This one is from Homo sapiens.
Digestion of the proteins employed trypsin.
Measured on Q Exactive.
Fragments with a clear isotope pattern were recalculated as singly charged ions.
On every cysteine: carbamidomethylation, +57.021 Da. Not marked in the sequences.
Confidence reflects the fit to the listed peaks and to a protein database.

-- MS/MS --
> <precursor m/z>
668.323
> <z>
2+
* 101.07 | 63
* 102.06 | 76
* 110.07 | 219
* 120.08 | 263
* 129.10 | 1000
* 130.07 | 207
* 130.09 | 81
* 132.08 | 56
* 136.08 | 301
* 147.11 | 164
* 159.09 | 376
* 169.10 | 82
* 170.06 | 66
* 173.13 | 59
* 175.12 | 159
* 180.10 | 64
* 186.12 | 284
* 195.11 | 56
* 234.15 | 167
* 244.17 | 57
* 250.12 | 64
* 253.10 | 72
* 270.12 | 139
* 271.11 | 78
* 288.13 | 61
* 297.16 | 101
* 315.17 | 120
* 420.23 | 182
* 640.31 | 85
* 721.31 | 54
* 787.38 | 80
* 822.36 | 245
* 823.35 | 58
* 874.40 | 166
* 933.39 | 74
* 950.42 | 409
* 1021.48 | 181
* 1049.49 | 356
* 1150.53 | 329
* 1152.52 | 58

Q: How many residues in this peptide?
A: A total of 11 residues.

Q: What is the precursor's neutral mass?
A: 1334.631 Da; that is (m/z − 1.00728) times 2.

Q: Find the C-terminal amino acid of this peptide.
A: Lysine (K).

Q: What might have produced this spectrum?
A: GKEFSFGYWSK
ID confidence: very high
Also possible: none found

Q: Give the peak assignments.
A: 102.06 is immonium E, 120.08 is immonium F, 129.10 is y1-H2O, 130.09 is y1-NH3, 136.08 is immonium Y, 147.11 is y1, 159.09 is immonium W, 169.10 is b2-NH3, 186.12 is b2, 234.15 is y2, 297.16 is b3-H2O, 315.17 is b3, 420.23 is y3, 640.31 is y5, 787.38 is y6, 874.40 is y7, 1021.48 is y8

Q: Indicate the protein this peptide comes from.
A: Coiled-coil domain-containing protein 174 (CCDC174, Q6PII3), residues 367 to 377.